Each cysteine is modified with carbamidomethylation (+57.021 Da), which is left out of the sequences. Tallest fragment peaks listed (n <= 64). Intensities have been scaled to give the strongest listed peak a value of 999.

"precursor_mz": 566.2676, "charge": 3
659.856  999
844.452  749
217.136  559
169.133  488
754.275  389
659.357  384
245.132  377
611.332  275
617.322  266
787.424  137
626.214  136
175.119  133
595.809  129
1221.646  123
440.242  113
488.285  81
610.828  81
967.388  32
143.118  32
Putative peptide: DHGNSDQVGGLEEALR
Conf.: 99%
Cleavages seen: 8 of 15
Organism: Pseudomonas putida
Precursor neutral mass: 1695.781 Da
Identified fragments:
175.119 → y1
488.285 → y4
617.322 → y5
787.424 → y7
844.452 → y8
626.214 → b6
754.275 → b7
967.388 → b10

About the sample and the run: The sample was obtained from Pseudomonas putida KT2440. Experimental condition: strain: PaW85 (KT2440 isogenic); material: whole cells; genotype: truA deletion; medium: M9 glucose + casamino acids; time: mid-log phase. Enzyme: trypsin. Instrument for these spectra: LTQ Orbitrap XL.